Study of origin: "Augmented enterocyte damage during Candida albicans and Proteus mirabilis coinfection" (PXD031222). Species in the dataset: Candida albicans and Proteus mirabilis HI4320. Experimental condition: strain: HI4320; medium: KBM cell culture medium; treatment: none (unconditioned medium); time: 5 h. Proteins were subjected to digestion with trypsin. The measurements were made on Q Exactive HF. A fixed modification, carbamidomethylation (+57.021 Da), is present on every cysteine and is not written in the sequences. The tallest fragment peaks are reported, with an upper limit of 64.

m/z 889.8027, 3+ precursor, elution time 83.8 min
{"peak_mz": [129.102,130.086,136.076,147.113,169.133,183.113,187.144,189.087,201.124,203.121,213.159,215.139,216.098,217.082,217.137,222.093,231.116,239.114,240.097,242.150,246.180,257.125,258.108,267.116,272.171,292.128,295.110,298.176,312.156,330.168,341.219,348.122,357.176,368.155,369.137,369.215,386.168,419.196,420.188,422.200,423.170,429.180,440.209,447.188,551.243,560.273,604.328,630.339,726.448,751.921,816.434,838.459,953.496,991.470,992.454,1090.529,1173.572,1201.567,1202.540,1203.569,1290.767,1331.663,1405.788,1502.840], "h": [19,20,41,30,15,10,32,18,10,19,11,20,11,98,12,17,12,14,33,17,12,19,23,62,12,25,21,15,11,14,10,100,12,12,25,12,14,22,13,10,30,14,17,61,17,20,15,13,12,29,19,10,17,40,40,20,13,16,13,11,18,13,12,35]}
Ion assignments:
- 147.11: y1
- 246.18: y2
- 726.45: y7
- 1290.77: y12
- 1405.79: y13
- 1502.84: y14
- 751.92: y14(2+)
- 295.11: b2
- 423.17: b3
- 129.10: y1-18
- 130.09: y1-17
- 267.12: a2
- 312.16: internal-EVT-18
- 330.17: internal-EVT
- 341.22: internal-QLV
- 357.18: internal-QEV
- 368.16: internal-QQE-18
- 386.17: internal-QQE
- 420.19: internal-YQQ
- 136.08: immonium Y
Rank 1: MYQQEVTITAPN[Deamidated]GLHTRPAAQLVK [fairly high, 90%]
Modified residues: deamidation on N12; Calculated mass: 2666.3850 Da; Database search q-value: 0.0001; Source protein: Phosphocarrier protein HPr (hpr, B4EZR6); Organism: Proteus mirabilis; Observed mass: 2666.386 Da; Order taken from the database: M1-Y2, Q4-A10, G13-R17, P18-L22